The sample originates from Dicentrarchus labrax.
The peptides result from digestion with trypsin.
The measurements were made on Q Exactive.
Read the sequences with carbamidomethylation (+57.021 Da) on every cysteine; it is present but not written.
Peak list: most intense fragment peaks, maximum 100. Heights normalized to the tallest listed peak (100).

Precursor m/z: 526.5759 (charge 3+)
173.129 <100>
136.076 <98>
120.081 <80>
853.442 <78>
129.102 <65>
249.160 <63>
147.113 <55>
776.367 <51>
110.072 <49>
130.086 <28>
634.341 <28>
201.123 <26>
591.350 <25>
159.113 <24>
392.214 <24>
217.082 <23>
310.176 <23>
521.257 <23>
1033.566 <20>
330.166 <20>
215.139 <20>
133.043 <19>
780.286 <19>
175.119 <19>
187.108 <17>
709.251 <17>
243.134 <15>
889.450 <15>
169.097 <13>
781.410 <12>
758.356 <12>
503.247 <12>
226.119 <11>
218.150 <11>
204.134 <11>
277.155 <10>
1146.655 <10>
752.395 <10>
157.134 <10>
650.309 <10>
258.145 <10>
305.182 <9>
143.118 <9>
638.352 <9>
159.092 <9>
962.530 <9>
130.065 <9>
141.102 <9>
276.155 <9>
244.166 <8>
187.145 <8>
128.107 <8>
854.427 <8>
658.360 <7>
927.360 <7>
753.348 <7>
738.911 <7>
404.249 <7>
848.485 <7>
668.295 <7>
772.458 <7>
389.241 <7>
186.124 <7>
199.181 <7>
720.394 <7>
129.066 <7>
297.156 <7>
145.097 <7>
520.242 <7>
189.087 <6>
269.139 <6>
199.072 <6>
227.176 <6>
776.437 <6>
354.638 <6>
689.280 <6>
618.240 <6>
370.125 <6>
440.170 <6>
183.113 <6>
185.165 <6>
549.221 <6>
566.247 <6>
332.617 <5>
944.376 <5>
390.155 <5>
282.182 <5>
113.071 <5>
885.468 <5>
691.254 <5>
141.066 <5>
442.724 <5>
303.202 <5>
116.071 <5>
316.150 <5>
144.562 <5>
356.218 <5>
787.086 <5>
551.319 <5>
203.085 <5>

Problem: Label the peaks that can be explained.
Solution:
- y1 +K, 147.113
- y2 +A, 218.150
- y3 +S, 305.182
- y4 +S, 392.214
- y5 +E, 521.257
- y6 +L, 634.341
- y7 +F, 781.410
- b4, 566.247
- b7 +CAF, 944.376
- y1-H2O, 129.102
- y1-NH3, 130.086
- y2-NH3, 201.123
- y5-H2O, 503.247
- b4-NH3, 549.221
- b5-NH3, 709.251
- b5-H2O 2+, 354.638
- b6-NH3, 780.286
- b6-H2O 2+, 390.155
- b7-NH3, 927.360
- LES internal, 330.166
- imm(H), 110.072
- imm(F), 120.081
- imm(C(cam)), 133.043
- imm(W), 159.092

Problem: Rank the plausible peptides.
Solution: QWNHCAFLESSAK
Est. probability: 99%